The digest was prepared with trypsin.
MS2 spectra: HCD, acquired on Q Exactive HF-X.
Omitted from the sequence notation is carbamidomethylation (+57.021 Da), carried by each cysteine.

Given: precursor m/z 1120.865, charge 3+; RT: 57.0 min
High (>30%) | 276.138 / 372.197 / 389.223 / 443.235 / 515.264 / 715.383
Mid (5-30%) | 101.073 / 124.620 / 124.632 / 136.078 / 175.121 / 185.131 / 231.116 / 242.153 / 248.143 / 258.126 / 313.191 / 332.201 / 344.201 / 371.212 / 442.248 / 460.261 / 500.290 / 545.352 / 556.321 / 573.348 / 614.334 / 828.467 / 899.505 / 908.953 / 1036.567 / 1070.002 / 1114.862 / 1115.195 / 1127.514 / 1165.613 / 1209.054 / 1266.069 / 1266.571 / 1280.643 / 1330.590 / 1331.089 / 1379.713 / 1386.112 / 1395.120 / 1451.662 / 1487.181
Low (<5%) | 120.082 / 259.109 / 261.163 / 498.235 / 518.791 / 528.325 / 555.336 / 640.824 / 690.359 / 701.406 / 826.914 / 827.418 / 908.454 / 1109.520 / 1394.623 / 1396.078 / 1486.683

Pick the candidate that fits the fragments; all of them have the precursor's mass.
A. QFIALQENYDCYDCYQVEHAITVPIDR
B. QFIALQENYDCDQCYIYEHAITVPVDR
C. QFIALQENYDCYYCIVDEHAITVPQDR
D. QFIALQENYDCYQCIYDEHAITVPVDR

Candidate C, QFIALQENYDCYYCIVDEHAITVPQDR.

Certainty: near certain, 99%
Assigned peaks:
y4+	515.264
b2+	276.138
b4-NH3+	443.235
b3+	389.223
b3-NH3+	372.197
y6+	715.383
b4+	460.261
a2+	248.143
y1+	175.121
prec-NH3+++	1115.195
y7+	828.467
y8+	899.505
y21++ iso1	1331.089
y20++ iso1	1266.571
y5+	614.334
y24++ iso1	1487.181
b4-H2O+	442.248
y9+	1036.567
internal ALQ	313.191
y22++ iso1	1395.120
y11+	1280.643
y10+	1165.613
b5-NH3+	556.321
y22-NH3++	1386.112
b3-H2O+	371.212
b5+	573.348
y21++	1330.590
y12+	1379.713
y18++	1127.514
b2-H2O+	258.126
internal LQ	242.153
immonium Y	136.078
y20++	1266.069
internal IA	185.131
a1+	101.073
y17++	1070.002
prec-H2O+++	1114.862
y19++	1209.054
a5+	545.352
y15++ iso1	908.953
internal FIA	332.201
y14++ iso1	827.418
b2-NH3+	259.109
immonium F	120.082
y24++	1486.683
y22++	1394.623
y11++	640.824
y9++	518.791
b5-H2O+	555.336
y4-NH3+	498.235
y12++	690.359
y15++	908.454
internal FI	261.163
y14++	826.914
b6+	701.406